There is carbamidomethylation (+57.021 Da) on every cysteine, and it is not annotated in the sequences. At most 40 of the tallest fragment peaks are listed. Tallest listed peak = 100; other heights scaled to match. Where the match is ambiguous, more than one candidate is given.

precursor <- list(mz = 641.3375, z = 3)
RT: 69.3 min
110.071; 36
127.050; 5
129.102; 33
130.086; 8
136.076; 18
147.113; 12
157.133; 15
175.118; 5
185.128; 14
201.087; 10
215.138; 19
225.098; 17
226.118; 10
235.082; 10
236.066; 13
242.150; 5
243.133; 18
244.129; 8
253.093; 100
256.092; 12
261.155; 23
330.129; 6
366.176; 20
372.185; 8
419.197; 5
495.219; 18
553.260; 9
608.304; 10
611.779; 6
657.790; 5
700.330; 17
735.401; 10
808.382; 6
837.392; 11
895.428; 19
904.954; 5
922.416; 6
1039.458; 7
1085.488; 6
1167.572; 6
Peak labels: [(147.113, "y1"), (261.155, "y2"), (904.954, "y16++"), (185.128, "b2"), (129.102, "y1-H2O"), (130.086, "y1-NH3"), (244.129, "y2-NH3"), (608.304, "y5-NH3"), (157.133, "a2"), (330.129, "int(AEE)"), (110.071, "imm. H")]
Best match: IAEELQAAEDKVNHLNK
Match confidence: probable, 90%
Modifications: none; Calculated mass: 1920.9905 Da; Cleavages seen: 4 of 16; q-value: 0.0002; Species: Tenebrio molitor; Order not fixed by the main ion series: E3-L15
Looks chimeric with: DHIEIAENYHFYENK (3+, m/z 641.30): b2 253.093, b3 366.176, b4 495.219, y4 553.260, y5 700.330, b7 808.382, y6 837.392, b9 1085.488

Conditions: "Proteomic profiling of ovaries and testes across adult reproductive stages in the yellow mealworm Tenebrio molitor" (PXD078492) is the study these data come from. Sample species: Tenebrio molitor. Recorded for this sample: material: ovary; time: 1 days post-eclosion. Digest: trypsin. The instrument was Q Exactive HF, and the fragmentation method was HCD.